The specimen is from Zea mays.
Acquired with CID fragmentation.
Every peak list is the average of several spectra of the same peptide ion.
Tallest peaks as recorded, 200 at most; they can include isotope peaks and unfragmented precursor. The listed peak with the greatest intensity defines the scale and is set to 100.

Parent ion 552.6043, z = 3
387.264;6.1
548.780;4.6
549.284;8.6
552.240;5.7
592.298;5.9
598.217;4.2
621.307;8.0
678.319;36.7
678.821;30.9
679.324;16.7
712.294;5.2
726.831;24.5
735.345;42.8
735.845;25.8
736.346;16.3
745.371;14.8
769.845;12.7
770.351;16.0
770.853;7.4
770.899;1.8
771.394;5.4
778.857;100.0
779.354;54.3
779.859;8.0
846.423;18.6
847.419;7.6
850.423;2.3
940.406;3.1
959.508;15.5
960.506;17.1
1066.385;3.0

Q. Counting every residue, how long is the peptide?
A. Residue count: 15.

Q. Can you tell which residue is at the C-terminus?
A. Arginine, symbol R.

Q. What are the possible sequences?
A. VSNN[Deamidated]GSHLTQDDVLR - 95%

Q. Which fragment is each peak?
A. 387.264 (y3), 745.371 (y6), 846.423 (y7), 959.508 (y8), 548.780 (y9^2), 592.298 (y10^2), 678.319 (y12^2), 735.345 (y13^2), 778.857 (y14^2), 726.831 (y13-NH3^2), 769.845 (y14-H2O^2), 770.351 (y14-NH3^2), 678.821 (y12^2 M+1), 679.324 (y12^2 M+2), 735.845 (y13^2 M+1), 736.346 (y13^2 M+2), 770.853 (y14-NH3^2 M+1), 779.354 (y14^2 M+1), 779.859 (y14^2 M+2), 847.419 (y7 M+1), 960.506 (y8 M+1)